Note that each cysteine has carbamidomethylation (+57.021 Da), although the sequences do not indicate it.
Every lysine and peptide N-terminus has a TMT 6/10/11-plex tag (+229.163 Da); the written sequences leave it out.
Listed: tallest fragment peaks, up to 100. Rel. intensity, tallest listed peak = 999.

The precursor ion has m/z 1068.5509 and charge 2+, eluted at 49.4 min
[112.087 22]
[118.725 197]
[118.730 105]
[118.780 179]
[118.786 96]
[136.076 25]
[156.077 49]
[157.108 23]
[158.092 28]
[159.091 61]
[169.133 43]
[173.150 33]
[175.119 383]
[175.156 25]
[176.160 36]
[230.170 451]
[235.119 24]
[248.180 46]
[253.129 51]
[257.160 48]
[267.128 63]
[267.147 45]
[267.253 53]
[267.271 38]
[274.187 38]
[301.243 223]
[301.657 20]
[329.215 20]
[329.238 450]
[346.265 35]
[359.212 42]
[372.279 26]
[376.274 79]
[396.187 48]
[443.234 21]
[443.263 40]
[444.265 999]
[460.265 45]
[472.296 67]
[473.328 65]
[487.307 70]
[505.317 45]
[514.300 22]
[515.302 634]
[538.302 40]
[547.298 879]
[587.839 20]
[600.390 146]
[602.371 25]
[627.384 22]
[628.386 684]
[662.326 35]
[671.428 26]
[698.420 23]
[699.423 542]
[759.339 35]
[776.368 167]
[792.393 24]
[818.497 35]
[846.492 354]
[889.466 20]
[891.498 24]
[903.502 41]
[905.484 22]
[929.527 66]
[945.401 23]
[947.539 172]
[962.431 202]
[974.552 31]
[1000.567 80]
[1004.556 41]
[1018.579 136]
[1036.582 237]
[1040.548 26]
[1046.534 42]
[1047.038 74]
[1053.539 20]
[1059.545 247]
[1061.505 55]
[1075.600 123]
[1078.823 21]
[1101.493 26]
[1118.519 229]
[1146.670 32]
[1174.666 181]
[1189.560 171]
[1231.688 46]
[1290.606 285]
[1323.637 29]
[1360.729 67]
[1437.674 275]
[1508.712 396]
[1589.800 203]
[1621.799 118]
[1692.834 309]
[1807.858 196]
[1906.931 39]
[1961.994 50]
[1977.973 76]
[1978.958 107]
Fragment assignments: 175.119: y1, 274.187: y2, 460.265: y3, 547.298: y4, 662.326: y5, 776.368: y6, 962.431: y8, 1061.505: y9, 1118.519: y10, 1189.560: y11, 1290.606: y12, 1437.674: y13, 1508.712: y14, 1621.799: y15, 1692.834: y16, 1807.858: y17, 329.238: b1, 444.265: b2, 515.302: b3, 628.386: b4, 699.423: b5, 846.492: b6, 947.539: b7, 1018.579: b8, 1075.600: b9, 1174.666: b10, 1231.688: b11, 1360.729: b12, 1589.800: b14, 1961.994: b17, 157.108: y1-18, 158.092: y1-17, 257.160: y2-17, 759.339: y6-17, 945.401: y8-17, 1101.493: y10-17, 929.527: b7-18, 1000.567: b8-18, 301.243: a1, 487.307: a3, 600.390: a4, 671.428: a5, 818.497: a6, 1146.670: a10, 1059.545: precursor-18^2, 112.087: imm(R-17), 159.091: imm(W), 230.170: intact tag
Shortlist:
#1 VDAIAFTAGVGENDSWVR [almost certain, 99%]
Calculated monoisotopic mass: 2135.0850 Da | Precursor error: +1.0 ppm | Bond coverage: 17 of 17 | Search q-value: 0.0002 | From protein: Acetate kinase (ackA, A0A6P1ZHA9) | Protein's organism: Oceanidesulfovibrio marinus | Measured neutral mass: 2135.087 Da

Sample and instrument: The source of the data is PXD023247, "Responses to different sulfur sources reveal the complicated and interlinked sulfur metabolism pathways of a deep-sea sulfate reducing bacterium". The sample derives from Oceanidesulfovibrio marinus. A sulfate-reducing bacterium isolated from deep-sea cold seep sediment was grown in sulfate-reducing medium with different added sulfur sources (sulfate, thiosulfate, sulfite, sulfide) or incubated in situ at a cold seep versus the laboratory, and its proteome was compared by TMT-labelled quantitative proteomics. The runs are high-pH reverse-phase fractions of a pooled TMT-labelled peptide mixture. Recorded for this sample: run type: fraction series; strain: CS1; material: cells. Protein cleavage by trypsin. Instrument: Q Exactive Plus, HCD.